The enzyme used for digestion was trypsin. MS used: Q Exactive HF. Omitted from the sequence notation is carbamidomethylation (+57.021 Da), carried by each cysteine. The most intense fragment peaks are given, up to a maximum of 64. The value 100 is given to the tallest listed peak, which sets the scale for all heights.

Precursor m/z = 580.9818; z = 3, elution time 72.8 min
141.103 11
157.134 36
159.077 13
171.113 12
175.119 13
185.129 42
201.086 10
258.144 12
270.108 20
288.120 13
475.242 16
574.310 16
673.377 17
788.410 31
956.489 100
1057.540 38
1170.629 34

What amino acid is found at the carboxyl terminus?
Arginine, R.

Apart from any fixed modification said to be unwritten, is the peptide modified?
The answer is no.

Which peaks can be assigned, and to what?
ion	m/z
y1	175.119
y3	475.242
y4	574.310
y5	673.377
y6	788.410
y8	956.489
y9	1057.540
y10	1170.629
b2	185.129
a2	157.134
SA internal	159.077
AV internal	171.113
AE internal	201.086
SAV internal	258.144
AES-H2O internal	270.108
AES internal	288.120

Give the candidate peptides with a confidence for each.
IAESAVLTPADVVHYR
How sure: very high, 99%